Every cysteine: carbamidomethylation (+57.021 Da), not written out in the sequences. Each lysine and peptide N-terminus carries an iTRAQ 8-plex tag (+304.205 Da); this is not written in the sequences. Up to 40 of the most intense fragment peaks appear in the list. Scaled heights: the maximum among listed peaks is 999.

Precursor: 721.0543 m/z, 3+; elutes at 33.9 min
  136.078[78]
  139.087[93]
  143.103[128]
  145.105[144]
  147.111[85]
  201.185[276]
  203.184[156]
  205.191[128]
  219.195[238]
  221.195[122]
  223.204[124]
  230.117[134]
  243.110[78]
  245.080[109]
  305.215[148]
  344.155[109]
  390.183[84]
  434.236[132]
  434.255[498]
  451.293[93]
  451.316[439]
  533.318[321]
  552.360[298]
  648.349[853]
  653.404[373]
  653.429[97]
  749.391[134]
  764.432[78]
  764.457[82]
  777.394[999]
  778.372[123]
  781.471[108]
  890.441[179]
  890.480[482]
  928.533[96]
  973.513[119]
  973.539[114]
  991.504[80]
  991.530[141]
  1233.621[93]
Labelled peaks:
| m/z | ion |
|---|---|
| 451.32 | y1 +K |
| 552.36 | y2 +T |
| 653.40 | y3 +T |
| 781.47 | y4 +Q |
| 928.53 | y5 +F |
| 434.26 | b1 +E |
| 533.32 | b2 +V |
| 648.35 | b3 +D |
| 777.39 | b4 +E |
| 890.48 | b5 +L |
| 991.53 | b6 +T |
| 1233.62 | b8 +QN |
| 764.46 | y4-NH3 |
| 973.51 | b6-H2O |
| 749.39 | a4 |
| 243.11 | internal QN |
| 344.16 | internal TQN |
Candidate: EVDELTQNFQTTK (confident)
Elemental formula: C80[13C]14H153N23[15N]2O32
Error: -5.2 ppm
Share of listed intensity explained: 64%
Bonds covered: 11 of 12
Protein's organism: Felis catus
Neutral mass: 2160.141 Da
Order not shown by the fragments: Q7-N8

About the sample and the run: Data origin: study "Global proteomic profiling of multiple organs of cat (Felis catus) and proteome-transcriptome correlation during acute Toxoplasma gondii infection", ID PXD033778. Sample from Felis catus. Sample conditions: time: 7 days post-infection. The protein sample was treated with trypsin for digestion. The mass spectrometer used for acquisition was TripleTOF 5600.